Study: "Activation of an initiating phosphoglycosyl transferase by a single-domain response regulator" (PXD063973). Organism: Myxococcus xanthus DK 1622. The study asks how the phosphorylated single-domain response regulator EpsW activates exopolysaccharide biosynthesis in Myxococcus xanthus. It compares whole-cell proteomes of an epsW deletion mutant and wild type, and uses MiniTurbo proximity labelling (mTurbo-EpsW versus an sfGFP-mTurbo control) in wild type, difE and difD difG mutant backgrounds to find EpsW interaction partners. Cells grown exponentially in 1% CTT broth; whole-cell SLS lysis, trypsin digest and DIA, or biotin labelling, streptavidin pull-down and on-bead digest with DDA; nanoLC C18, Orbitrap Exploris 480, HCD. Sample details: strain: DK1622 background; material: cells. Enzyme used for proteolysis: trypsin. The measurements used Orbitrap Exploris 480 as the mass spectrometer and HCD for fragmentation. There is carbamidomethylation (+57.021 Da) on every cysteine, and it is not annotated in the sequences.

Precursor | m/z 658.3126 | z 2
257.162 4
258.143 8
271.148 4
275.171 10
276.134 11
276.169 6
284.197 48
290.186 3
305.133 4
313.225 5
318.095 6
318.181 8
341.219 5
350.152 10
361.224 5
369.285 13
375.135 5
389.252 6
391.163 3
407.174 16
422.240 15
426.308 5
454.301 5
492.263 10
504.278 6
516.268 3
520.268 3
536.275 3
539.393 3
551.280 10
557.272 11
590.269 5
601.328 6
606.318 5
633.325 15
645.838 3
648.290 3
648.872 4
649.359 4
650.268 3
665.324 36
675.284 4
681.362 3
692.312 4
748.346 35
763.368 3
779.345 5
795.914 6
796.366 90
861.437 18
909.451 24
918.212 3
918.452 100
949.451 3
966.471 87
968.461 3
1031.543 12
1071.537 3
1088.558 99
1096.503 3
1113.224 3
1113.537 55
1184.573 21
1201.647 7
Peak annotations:
257.162 y2-H2O
258.143 y2-NH3
275.171 y2
276.134 internal-FQ
318.181 internal-FGI
350.152 b3
375.135 internal-MNE
391.163 internal-NEF
407.174 b4
422.240 y3
551.280 y4
557.272 y9++
665.324 y5
779.345 y6-NH3
796.366 y6
909.451 y7
949.451 y8-NH3
966.471 y8
1096.503 y9-NH3
1113.537 y9
1184.573 y10
Rank 1: MAFGIMNEFQK
Reliability: near certain, 99%
Mods: none
Molecular formula: C59H90N14O16S2
Matched intensity: 47%
Organism: Myxococcus xanthus
Precursor neutral mass: 1314.611 Da
Residues whose order the peaks leave open: Q10-K11
Likely interfering peptide: LLGLGLDEDITR [z=2] - y2 276.169, b3 284.197, y3 389.252, b5 454.301, y4 504.278, y6 748.346, y8 918.452, y10 1088.558, y11 1201.647